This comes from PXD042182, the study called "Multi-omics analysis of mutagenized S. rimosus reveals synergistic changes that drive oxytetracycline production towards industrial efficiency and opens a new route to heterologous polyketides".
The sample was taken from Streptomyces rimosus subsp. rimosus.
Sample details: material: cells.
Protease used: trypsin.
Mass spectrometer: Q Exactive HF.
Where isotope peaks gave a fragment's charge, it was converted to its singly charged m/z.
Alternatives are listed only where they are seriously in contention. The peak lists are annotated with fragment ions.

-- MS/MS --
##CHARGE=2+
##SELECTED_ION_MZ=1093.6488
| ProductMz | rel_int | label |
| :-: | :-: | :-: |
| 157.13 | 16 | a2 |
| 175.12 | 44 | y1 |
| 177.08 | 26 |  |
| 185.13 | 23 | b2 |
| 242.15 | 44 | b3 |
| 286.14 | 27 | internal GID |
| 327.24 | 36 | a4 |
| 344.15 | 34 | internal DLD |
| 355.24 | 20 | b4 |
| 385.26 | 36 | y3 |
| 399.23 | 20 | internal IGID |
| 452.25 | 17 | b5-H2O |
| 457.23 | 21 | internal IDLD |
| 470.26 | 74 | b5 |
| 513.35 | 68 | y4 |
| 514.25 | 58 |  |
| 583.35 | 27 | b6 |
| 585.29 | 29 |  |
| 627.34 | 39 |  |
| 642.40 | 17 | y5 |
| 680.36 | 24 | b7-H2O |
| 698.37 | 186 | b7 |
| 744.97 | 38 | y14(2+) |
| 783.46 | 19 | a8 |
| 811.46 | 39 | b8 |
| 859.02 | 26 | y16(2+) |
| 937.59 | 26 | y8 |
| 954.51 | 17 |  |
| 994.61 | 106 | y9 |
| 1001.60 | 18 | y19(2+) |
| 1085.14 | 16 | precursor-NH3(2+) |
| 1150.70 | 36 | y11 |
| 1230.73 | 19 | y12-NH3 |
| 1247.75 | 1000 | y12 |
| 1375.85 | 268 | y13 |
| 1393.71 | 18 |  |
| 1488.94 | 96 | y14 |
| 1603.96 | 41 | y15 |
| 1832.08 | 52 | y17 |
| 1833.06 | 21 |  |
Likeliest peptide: AIGIDLDIKPGVGPVVEKPIR
Match confidence: 99%
Modifications: none
Formula: C100H172N26O28
Monoisotopic mass: 2185.2834 Da
Mass error: -0.2 ppm
Share of listed intensity explained: 92%
Cleavages seen: 15 of 20
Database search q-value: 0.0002
Protein: Uroporphyrinogen decarboxylase (hemE, A0ABY3Z152)
Residues: 94-114
Organism: Streptomyces rimosus
Measured neutral mass: 2185.283 Da